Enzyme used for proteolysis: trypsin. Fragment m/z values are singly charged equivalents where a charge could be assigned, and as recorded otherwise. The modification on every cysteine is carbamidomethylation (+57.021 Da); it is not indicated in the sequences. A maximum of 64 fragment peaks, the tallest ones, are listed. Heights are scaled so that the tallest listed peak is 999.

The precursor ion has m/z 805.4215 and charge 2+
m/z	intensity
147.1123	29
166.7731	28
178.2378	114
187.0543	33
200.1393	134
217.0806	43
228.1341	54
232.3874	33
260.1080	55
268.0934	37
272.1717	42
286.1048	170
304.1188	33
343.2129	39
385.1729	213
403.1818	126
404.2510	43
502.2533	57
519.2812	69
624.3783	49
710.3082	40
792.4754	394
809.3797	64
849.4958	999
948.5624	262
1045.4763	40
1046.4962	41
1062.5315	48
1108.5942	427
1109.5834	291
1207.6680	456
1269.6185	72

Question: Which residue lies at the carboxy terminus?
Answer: That is arginine (R).

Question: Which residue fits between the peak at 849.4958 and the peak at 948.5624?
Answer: For a gap of 99.0666, the match is valine (V), with residue mass 99.0684.

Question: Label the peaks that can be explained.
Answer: 272.1717 (y2+ +PR), 343.2129 (y3+ +A), 624.3783 (y6+ +PLA), 792.4754 (y8+ +PA), 849.4958 (y9+ +G), 948.5624 (y10+ +V), 1108.5942 (y11+ +C), 1207.6680 (y12+ +V), 217.0806 (b2+ +DT), 304.1188 (b3+ +S), 403.1818 (b4+ +V), 502.2533 (b5+ +V), 286.1048 (b3-H2O+), 385.1729 (b4-H2O+), 260.1080 (int. VC)

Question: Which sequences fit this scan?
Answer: {"DTSVVCVGPAPLAAPR": "almost certain"}

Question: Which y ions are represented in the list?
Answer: y2, y3, y6, y8, y9, y10, y11 and y12.

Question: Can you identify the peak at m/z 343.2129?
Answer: You are looking at y3+ at m/z 343.2129, which corresponds to the last 3 residues (APR), charge 1+.